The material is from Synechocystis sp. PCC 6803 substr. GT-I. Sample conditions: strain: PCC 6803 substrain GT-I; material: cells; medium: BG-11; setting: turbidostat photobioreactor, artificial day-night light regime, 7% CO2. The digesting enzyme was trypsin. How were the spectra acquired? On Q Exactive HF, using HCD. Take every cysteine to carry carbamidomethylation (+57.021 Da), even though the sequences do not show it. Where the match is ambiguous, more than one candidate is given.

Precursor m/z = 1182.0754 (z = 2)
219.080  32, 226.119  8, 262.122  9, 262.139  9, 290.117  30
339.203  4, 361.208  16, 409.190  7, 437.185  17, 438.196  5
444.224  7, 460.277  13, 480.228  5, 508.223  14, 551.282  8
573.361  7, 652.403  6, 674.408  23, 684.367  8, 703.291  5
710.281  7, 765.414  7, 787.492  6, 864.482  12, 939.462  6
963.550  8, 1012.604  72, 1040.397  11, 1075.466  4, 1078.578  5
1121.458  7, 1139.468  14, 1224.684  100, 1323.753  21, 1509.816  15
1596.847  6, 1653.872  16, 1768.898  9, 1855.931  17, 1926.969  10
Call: M(ox)AAFASDGSGEVPDPQITLVVDK
ID confidence: 99%
Other candidates: -
Modified residues: oxidation on M1
Chemical formula: C102H163N25O37S
Precursor mass error: +0.0 ppm
Matched intensity: 91%
Bonds covered: 17 of 22
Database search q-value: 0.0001
Observed mass: 2362.136 Da
Peaks accounted for:
262.139 y2
361.208 y3
460.277 y4
573.361 y5
674.408 y6
787.492 y7
1012.604 y9
1224.684 y11
1323.753 y12
1509.816 y14
1596.847 y15
1653.872 y16
1768.898 y17
1855.931 y18
1926.969 y19
219.080 b2
290.117 b3
437.185 b4
508.223 b5
710.281 b7
1040.397 b11
1139.468 b12
226.119 b3-CH4SO
444.224 b5-CH4SO
1075.466 b12-CH4SO
1121.458 b12-H2O
262.122 a3
409.190 a4
480.228 a5
339.203 internal-PQI
438.196 internal-PDPQ
551.282 internal-PDPQI
652.403 internal-PQITLV